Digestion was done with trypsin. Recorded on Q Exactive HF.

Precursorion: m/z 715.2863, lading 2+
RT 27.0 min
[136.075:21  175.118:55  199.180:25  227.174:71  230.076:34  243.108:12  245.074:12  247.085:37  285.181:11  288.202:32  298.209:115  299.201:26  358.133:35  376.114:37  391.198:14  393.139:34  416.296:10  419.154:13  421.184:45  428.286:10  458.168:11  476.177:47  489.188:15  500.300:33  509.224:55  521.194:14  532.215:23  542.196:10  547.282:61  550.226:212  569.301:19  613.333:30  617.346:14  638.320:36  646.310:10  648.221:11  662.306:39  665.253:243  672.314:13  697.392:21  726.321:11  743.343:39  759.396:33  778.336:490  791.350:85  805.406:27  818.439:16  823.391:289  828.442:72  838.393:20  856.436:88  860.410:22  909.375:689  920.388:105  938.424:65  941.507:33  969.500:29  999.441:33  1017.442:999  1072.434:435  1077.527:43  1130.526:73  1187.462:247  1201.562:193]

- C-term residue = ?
  Arginine [R].

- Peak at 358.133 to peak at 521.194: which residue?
  The gap equals 163.061 and corresponds to tyrosine (Y), which has a residue mass of 163.063.

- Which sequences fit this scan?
  GANDYMLDEMDR (0.99)

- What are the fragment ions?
  175.118 is y1 +R, 421.184 is y3 +MD, 550.226 is y4 +E, 665.253 is y5 +D, 778.336 is y6 +L, 909.375 is y7 +M, 1072.434 is y8 +Y, 1187.462 is y9 +D, 243.108 is b3 +GAN, 358.133 is b4 +D, 521.194 is b5 +Y, 532.215 is y4-H2O, 648.221 is y5-NH3, 230.076 is int. ND, 245.074 is int. DE, 376.114 is int. DEM, 393.139 is int. NDY, 136.075 is immonium Y

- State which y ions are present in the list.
  y1, y3, y4, y5, y6, y7, y8 and y9.

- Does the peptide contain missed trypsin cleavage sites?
  None were missed.

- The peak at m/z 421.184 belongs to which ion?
  The ion observed at m/z 421.184 is y3. It represents the last 3 residues (MDR), charge 1+.